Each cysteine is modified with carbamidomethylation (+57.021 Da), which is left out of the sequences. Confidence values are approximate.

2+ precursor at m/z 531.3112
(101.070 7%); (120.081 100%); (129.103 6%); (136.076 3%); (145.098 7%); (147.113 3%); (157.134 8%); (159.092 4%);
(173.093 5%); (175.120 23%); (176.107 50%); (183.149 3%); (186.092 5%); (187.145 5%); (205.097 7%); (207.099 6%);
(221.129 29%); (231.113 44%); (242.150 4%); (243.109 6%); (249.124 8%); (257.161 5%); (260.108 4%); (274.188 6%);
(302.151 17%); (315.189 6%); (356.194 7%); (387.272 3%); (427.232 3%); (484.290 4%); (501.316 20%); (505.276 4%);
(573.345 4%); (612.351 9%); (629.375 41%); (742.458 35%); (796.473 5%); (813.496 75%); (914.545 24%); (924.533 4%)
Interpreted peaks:
101.070 Q immonium
120.081 F immonium
145.098 int(TA-CO)
173.093 int(TA)
175.120 y1+
221.129 a2+
231.113 b2-H2O+
242.150 int(LQ)
243.109 int(QN)
249.124 b2+
257.161 y2-NH3+
274.188 y2+
302.151 b3-H2O+
315.189 y5++
356.194 int(LQN)
387.272 y3+
427.232 int(ALQN)
484.290 y4-NH3+
501.316 y4+
612.351 y5-NH3+
629.375 y5+
742.458 y6+
796.473 y7-NH3+
813.496 y7+
914.545 y8+
Best hit: FTALQNIVR
Confidence: 0.99
PTMs: none | Formula: C48H80N14O13 | Calculated mass: 1060.6029 Da | Precursor mass error: +4.6 ppm | Share of listed intensity explained: 81% | Cleavages seen: 8 of 8 | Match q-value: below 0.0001 | Order taken from the database: none

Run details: The sample: material: cell pellet. Digestion enzyme: trypsin. The instrument in this experiment was Q Exactive.